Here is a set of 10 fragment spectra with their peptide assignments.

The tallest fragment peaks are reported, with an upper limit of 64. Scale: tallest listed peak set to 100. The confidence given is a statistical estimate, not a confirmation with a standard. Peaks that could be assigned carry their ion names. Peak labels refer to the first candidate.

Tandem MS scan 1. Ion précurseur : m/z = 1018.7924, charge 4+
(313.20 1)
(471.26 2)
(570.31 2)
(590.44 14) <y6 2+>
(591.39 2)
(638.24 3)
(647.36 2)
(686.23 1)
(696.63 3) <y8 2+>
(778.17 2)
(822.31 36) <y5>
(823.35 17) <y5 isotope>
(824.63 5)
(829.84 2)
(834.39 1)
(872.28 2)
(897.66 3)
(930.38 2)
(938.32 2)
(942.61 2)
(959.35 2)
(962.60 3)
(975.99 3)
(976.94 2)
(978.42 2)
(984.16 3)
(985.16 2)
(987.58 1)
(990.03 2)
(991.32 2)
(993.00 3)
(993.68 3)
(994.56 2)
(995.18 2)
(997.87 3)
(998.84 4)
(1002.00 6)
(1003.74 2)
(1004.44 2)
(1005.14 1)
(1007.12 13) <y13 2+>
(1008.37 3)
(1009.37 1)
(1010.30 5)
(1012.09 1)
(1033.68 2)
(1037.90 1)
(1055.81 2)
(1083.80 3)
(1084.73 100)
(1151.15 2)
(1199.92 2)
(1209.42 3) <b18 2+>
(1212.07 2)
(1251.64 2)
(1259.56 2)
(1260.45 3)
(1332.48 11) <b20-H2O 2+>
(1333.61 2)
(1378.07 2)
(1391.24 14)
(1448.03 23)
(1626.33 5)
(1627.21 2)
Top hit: (+229.16)-FYC(+57.02)LPDNYEIIDSSLEDITYVLK(+229.16)PTFTK(+229.16)
ID confidence: good, 90%
Other contenders: none found
Modifications: a TMT 6/10/11-plex tag on the N-terminus, carbamidomethylation on C3, a TMT 6/10/11-plex tag on K23 and a TMT 6/10/11-plex tag on K28 | Molecular formula: C181[13C]12H294N35[15N]3O55S | Bonds covered: 5 of 27 | Source protein: Ubiquitin carboxyl-terminal hydrolase 39 (Usp39, Q3TIX9) | Protein positions: 171-198

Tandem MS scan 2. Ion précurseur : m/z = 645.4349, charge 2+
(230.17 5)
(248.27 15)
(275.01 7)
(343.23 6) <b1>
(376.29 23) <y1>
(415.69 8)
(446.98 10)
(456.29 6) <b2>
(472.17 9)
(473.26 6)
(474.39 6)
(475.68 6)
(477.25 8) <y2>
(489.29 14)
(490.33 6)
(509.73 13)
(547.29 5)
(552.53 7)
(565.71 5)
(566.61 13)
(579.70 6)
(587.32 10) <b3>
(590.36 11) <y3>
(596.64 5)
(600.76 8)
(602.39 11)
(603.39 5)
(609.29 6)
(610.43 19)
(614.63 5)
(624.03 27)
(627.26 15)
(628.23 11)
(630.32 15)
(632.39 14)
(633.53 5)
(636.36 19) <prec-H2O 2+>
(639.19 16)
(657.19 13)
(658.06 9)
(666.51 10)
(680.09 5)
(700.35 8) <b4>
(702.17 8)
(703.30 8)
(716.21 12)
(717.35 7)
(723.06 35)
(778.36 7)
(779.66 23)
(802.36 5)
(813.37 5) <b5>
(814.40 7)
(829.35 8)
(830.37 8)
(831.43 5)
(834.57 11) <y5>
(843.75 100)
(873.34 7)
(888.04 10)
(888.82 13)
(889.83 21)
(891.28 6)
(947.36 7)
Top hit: (+229.16)-LLMILTK(+229.16)
ID confidence: good, 90%
Other contenders: none found
Modifications: a TMT 6/10/11-plex tag on the N-terminus and a TMT 6/10/11-plex tag on K7 | Molecular formula: C55[13C]8H114N10[15N]2O13S | Bonds covered: 6 of 6 | Source protein: GATOR1 complex protein DEPDC5 (Depdc5, P61460) | Protein positions: 348-354

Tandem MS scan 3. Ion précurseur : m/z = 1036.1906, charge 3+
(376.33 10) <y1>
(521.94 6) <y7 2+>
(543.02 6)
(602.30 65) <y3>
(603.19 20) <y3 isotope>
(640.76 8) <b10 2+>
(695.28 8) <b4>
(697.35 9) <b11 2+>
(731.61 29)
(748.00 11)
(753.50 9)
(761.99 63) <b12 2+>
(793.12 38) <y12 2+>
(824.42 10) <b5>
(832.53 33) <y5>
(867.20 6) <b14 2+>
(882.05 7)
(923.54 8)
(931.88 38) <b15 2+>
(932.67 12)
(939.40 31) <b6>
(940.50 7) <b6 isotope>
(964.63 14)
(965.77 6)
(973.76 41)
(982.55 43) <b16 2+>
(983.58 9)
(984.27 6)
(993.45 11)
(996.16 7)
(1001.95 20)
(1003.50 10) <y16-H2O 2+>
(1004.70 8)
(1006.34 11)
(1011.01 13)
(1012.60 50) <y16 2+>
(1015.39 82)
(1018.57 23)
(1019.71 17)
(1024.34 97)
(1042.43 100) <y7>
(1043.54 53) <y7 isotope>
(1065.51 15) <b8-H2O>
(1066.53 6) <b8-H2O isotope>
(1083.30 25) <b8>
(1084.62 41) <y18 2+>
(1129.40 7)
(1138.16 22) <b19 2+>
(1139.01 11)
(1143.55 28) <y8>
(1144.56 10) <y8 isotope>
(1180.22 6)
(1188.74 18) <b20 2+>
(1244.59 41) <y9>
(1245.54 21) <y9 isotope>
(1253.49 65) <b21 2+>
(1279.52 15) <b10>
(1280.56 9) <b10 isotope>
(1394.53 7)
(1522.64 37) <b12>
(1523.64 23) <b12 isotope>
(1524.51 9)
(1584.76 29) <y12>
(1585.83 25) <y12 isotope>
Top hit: (+229.16)-ITNHEDGSPVNEPNETTPLTEPEK(+229.16)
ID confidence: firm, 99%
Other contenders: none found
Modifications: a TMT 6/10/11-plex tag on the N-terminus and a TMT 6/10/11-plex tag on K24 | Molecular formula: C127[13C]8H214N32[15N]2O49 | Bonds covered: 15 of 23 | Source protein: Neural cell adhesion molecule 2 (Ncam2, O35136) | Protein positions: 779-802

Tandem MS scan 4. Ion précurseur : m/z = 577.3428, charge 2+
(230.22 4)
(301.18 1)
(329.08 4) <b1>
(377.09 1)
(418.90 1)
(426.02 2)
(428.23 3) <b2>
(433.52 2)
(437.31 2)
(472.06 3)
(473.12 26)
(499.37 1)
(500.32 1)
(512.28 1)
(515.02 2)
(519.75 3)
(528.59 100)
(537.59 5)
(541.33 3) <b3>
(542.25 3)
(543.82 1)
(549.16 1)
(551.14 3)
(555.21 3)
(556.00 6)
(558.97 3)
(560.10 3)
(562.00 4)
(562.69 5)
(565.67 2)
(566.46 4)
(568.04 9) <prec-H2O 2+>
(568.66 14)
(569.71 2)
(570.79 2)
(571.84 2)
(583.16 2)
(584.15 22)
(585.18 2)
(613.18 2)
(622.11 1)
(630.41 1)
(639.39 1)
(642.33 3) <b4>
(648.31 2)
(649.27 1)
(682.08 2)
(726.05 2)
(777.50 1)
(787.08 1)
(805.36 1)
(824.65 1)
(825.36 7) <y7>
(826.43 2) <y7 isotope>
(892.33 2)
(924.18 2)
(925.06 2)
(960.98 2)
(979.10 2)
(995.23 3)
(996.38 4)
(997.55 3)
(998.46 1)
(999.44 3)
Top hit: (+229.16)-VVITYSSR
ID confidence: good, 90%
Other contenders: none found
Modifications: a TMT 6/10/11-plex tag on the N-terminus | Molecular formula: C49[13C]4H89N12[15N]O15 | Bonds covered: 4 of 7 | Source protein: CXADR-like membrane protein (Clmp, Q8R373) | Protein positions: 61-68

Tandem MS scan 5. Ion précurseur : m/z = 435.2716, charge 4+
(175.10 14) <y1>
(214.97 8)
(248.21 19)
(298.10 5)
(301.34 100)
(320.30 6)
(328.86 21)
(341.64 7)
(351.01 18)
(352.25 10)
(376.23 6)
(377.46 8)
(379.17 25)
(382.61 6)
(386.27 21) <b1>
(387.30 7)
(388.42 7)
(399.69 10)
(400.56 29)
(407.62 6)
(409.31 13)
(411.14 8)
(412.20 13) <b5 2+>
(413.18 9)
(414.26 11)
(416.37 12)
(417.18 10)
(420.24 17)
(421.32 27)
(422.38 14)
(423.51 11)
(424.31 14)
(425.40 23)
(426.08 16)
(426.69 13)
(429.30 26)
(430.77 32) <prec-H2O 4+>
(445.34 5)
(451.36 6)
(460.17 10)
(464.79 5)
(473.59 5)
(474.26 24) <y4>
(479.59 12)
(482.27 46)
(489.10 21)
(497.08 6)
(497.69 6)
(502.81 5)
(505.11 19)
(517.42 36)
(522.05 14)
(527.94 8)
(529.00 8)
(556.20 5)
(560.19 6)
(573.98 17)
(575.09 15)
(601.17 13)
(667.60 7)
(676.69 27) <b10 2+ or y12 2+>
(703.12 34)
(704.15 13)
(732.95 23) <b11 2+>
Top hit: (+229.16)-RPSRPINITSLVR
ID confidence: good, 95%
Other contenders: none found
Modifications: a TMT 6/10/11-plex tag on the N-terminus | Molecular formula: C73[13C]4H137N24[15N]O20 | Bonds covered: 5 of 12 | Source protein: E3 SUMO-protein ligase PIAS1 (Pias1, O88907) | Protein positions: 245-257

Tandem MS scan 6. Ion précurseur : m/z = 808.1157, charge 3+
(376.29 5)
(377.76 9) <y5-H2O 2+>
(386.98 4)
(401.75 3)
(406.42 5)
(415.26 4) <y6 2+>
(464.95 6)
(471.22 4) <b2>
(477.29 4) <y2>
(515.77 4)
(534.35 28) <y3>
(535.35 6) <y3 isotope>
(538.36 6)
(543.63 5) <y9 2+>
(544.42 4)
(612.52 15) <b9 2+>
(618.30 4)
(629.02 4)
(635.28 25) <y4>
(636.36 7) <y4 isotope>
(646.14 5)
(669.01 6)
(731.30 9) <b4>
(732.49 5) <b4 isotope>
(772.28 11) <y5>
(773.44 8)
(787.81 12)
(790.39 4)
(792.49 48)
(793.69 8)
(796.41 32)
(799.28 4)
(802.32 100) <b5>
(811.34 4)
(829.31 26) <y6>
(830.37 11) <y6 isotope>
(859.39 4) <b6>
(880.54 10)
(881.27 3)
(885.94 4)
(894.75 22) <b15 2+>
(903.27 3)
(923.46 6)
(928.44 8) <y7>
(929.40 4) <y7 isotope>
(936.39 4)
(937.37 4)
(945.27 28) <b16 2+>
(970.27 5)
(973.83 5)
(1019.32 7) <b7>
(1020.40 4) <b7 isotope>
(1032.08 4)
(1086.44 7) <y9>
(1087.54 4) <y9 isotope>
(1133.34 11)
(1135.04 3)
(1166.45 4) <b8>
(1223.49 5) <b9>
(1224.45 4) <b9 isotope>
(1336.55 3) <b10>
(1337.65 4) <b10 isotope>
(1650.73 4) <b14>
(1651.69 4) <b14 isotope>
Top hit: (+229.16)-LQFLAGC(+57.02)FGLGTVGHTGTK(+229.16)
ID confidence: firm, 99%
Other contenders: none found
Modifications: a TMT 6/10/11-plex tag on the N-terminus, carbamidomethylation on C7 and a TMT 6/10/11-plex tag on K19 | Molecular formula: C104[13C]8H178N26[15N]2O29S | Bonds covered: 14 of 18 | Source protein: HECT-type E3 ubiquitin transferase (Herc1, E9PZP8) | Protein positions: 1679-1697

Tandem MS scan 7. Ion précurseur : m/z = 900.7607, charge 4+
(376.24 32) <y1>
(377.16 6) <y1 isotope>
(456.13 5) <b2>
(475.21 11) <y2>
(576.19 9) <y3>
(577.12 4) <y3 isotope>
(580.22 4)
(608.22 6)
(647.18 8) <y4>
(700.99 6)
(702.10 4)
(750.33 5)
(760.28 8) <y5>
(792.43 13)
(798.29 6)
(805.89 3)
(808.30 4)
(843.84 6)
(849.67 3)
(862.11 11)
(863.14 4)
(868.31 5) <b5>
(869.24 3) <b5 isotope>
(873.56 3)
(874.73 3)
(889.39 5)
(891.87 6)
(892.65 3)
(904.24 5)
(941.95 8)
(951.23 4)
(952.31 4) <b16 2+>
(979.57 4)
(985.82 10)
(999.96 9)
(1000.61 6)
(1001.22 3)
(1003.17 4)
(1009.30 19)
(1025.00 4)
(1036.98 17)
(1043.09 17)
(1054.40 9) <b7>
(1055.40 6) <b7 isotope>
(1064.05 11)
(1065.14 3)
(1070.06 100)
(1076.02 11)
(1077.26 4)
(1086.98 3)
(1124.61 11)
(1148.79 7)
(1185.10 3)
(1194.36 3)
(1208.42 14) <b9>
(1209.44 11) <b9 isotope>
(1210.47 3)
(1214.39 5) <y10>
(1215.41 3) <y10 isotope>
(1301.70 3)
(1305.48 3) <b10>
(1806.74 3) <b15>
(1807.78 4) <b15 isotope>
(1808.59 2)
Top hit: (+229.16)-LLPWEEGPGPPPPPLPGPLSQPQASALATVK(+229.16)
ID confidence: good, 90%
Other contenders: none found
Modifications: a TMT 6/10/11-plex tag on the N-terminus and a TMT 6/10/11-plex tag on K31 | Molecular formula: C163[13C]8H269N37[15N]2O45 | Bonds covered: 13 of 30 | Source protein: SH3 and multiple ankyrin repeat domains protein 1 (Shank1, D3YZU1) | Protein positions: 1843-1873

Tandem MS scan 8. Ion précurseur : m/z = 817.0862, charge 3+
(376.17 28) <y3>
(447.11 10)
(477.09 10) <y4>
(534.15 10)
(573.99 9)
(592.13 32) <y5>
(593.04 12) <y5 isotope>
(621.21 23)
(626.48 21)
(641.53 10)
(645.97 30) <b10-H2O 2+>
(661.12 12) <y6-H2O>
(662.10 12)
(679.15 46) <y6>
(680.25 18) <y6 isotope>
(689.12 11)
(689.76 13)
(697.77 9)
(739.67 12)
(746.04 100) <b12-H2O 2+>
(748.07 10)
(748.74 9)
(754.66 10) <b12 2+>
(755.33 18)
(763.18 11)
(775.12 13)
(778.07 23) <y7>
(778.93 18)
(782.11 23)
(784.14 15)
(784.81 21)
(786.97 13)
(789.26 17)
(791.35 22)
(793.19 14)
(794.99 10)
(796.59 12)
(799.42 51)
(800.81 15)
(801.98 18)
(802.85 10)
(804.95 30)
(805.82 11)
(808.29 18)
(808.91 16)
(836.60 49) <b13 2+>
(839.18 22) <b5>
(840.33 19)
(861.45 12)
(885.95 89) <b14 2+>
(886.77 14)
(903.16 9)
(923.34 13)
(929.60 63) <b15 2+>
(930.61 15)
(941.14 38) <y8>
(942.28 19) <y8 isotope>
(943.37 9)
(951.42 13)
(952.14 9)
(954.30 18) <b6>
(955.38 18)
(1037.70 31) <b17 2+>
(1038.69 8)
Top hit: (+229.16)-YYLAVDPVTGSLYVSDTNSR
ID confidence: good, 90%
Other contenders: none found
Modifications: a TMT 6/10/11-plex tag on the N-terminus | Molecular formula: C107[13C]4H170N25[15N]O36 | Bonds covered: 8 of 19 | Source protein: Teneurin-2 (Tenm2, Q9WTS5) | Protein positions: 1279-1298

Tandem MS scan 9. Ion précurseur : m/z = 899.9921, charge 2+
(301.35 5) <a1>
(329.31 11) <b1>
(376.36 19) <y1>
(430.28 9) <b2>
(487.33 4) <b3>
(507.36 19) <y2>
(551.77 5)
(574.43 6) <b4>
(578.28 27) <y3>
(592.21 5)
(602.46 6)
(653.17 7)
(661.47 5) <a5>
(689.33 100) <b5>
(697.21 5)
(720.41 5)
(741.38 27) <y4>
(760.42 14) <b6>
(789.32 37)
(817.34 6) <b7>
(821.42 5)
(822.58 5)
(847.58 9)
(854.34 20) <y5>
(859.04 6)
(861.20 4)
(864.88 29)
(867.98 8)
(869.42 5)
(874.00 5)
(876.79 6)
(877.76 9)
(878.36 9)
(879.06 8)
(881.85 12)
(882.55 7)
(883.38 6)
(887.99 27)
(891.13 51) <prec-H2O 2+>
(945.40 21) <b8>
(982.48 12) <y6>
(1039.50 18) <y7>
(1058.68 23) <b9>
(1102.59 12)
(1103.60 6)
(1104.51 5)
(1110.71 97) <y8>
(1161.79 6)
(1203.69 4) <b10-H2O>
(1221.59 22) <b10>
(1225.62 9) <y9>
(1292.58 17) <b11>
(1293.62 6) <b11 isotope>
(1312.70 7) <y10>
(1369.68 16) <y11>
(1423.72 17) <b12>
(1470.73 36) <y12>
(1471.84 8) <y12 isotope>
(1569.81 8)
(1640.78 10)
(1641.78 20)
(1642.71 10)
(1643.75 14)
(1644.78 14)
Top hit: (+229.16)-VTGSDAGQLYAMK(+229.16)
ID confidence: firm, 99%
Other contenders: none found
Modifications: a TMT 6/10/11-plex tag on the N-terminus and a TMT 6/10/11-plex tag on K13 | Molecular formula: C73[13C]8H133N17[15N]2O24S | Bonds covered: 12 of 12

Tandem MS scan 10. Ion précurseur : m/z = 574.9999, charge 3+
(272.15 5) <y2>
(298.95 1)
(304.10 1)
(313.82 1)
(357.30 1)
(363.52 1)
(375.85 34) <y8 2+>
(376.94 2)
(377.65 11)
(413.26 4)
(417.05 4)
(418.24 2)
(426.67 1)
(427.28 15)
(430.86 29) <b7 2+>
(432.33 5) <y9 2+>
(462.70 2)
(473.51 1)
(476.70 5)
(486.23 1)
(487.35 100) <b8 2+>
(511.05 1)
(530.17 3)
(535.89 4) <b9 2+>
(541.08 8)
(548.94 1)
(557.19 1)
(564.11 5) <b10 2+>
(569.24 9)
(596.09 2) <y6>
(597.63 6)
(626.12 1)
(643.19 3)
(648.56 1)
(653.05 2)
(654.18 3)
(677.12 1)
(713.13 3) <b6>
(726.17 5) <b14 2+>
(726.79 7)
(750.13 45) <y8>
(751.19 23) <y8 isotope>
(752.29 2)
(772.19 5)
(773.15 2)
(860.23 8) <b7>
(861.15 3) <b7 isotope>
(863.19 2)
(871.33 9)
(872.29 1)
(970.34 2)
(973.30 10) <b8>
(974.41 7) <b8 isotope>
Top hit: (+229.16)-GAVQAGFLPGPAGVPR
ID confidence: good, 90%
Other contenders: none found
Modifications: a TMT 6/10/11-plex tag on the N-terminus | Molecular formula: C76[13C]4H128N21[15N]O20 | Bonds covered: 6 of 15 | Source protein: Exocyst complex component 8 (Exoc8, Q6PGF7) | Protein positions: 124-139

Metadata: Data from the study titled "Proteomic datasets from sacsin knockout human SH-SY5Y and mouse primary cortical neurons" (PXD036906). Biological source: Mus musculus. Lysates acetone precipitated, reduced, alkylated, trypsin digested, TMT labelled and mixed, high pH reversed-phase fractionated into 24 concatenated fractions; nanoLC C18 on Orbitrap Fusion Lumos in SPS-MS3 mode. Digestion was done with trypsin. Fragmentation method: CID. Fragment tolerance: 0.5 m/z.